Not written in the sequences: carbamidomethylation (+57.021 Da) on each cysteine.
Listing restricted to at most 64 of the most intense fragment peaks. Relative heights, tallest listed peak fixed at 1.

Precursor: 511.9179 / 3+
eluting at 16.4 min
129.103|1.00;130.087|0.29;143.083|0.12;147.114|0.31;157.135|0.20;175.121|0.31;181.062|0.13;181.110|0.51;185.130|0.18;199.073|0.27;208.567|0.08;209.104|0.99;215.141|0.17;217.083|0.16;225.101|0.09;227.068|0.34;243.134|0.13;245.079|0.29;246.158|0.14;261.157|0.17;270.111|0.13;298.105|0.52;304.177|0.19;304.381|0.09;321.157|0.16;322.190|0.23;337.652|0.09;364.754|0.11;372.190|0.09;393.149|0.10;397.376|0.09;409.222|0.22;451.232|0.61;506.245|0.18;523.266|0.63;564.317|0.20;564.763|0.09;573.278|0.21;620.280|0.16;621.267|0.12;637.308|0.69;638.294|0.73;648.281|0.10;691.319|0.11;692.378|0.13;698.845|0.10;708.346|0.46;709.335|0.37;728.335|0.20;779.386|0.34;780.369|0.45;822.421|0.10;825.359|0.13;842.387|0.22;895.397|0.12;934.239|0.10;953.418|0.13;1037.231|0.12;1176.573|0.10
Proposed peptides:
1) HAIELQNSHDQNK | 99%
Calculated monoisotopic mass: 1532.7332 Da | Intensity explained: 46% | Bonds covered: 11 of 12 | Order not fixed by the main ion series: H9-D10
Peak assignments:
147.114 y1
261.157 y2
321.157 y5 2+
728.335 y6
842.387 y7
698.845 y12 2+
209.104 b2
322.190 b3
451.232 b4
564.317 b5
692.378 b6
573.278 b10 2+
637.308 b11 2+
129.103 y1-H2O
130.087 y1-NH3
372.190 y3-NH3
825.359 y7-NH3
953.418 y8-NH3
304.177 b3-H2O
564.763 b10-NH3 2+
181.110 a2
506.245 precursor-NH3 3+

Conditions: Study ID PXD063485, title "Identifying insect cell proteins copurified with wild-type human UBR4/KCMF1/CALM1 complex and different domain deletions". Derived from Trichoplusia ni. Sample conditions: strain: High Five cells; material: purified recombinant human UBR4/KCMF1/CALM1 complex with copurified insect proteins; extract: HisTrap affinity and size-exclusion purification. The enzyme used for digestion was trypsin. MS instrument: Orbitrap Exploris 480 | fragmentation: HCD.